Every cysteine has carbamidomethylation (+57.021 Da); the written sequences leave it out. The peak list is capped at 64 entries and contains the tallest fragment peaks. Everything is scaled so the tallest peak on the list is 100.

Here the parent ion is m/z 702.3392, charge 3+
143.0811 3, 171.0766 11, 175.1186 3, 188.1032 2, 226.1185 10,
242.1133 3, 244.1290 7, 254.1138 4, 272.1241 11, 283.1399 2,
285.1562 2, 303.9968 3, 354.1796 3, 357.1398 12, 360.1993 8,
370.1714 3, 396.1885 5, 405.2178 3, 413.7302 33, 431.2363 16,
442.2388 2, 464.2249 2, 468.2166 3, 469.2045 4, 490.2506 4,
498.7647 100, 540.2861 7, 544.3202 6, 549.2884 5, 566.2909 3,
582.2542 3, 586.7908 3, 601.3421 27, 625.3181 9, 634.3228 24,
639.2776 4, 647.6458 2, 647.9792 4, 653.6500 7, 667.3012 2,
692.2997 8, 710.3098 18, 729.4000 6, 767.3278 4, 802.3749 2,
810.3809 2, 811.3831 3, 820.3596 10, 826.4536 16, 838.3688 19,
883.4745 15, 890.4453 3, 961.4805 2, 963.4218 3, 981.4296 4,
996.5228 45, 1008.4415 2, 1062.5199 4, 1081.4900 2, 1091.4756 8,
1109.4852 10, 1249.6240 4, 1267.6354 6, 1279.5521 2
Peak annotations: 175.1186 -> y1, 360.1993 -> y3, 431.2363 -> y4, 544.3202 -> y5, 601.3421 -> y6, 729.4000 -> y7, 826.4536 -> y8, 413.7302 -> y8^2, 883.4745 -> y9, 442.2388 -> y9^2, 996.5228 -> y10, 498.7647 -> y10^2, 549.2884 -> y11^2, 1267.6354 -> y13, 634.3228 -> y13^2, 226.1185 -> b3, 283.1399 -> b4, 354.1796 -> b5, 469.2045 -> b6, 639.2776 -> b8, 710.3098 -> b9, 767.3278 -> b10, 838.3688 -> b11, 1008.4415 -> b13, 1109.4852 -> b14, 1279.5521 -> b16, 405.2178 -> y8-NH3^2, 490.2506 -> y10-NH3^2, 540.2861 -> y11-H2O^2, 1249.6240 -> y13-H2O, 625.3181 -> y13-H2O^2, 692.2997 -> b9-H2O, 820.3596 -> b11-H2O, 1091.4756 -> b14-H2O, 1081.4900 -> a14, 143.0811 -> int. GP[Oxidation]-CO, 171.0766 -> int. GP[Oxidation], 242.1133 -> int. GP[Oxidation]A, 254.1138 -> int. P[Oxidation]GT-H2O, 272.1241 -> int. P[Oxidation]GT, 357.1398 -> int. ADGP[Oxidation], 396.1885 -> int. P[Oxidation]GPQ, 566.2909 -> int. P[Oxidation]GPQGI
Best candidate: GAPGADGP[Oxidation]AGAP[Oxidation]GTP[Oxidation]GPQGIAGQR [45%]; GAP[Oxidation]GADGPAGAP[Oxidation]GTP[Oxidation]GPQGIAGQR [5%]; something else [50%]
Positional isomers that this scan does not fully resolve.
Precursor neutral mass: 2103.996 Da

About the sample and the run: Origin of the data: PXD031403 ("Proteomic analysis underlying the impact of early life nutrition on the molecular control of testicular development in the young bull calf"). Sample origin: Bos taurus. Sample details: material: testes parenchyma. Cleavage enzyme: trypsin. Instrument used: Q Exactive. Fragmentation used: HCD.